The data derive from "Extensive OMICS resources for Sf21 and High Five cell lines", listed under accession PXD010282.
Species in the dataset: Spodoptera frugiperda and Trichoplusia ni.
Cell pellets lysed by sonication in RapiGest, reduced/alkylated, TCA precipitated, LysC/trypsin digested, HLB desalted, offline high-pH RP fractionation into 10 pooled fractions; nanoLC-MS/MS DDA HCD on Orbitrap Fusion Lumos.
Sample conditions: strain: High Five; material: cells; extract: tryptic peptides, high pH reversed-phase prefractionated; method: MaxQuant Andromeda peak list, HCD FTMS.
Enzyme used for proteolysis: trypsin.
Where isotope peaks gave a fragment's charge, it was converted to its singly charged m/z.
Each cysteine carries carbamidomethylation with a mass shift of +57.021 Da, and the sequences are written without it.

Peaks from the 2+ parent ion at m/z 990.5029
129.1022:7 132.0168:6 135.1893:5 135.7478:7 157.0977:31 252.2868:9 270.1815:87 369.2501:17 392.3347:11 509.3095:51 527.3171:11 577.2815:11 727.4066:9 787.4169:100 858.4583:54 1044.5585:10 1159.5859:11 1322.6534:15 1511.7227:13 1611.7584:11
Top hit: [+43.0058]-ILVTGMYDSVAPLTEAEK (0.90)
Mods: carbamylation on the N-terminus
Mass error: -0.5 ppm
Intensity explained: 87%
Bonds covered: 10 of 17
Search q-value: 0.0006
Protein's organism: Trichoplusia ni
Observed mass: 1978.991 Da
Peak labels: 129.1022 is a1, 157.0977 is b1, 270.1815 is b2, 369.2501 is b3, 509.3095 is b5-H2O, 527.3171 is b5, 577.2815 is y5, 787.4169 is y7, 858.4583 is y8, 1044.5585 is y10, 1159.5859 is y11, 1322.6534 is y12, 1611.7584 is y15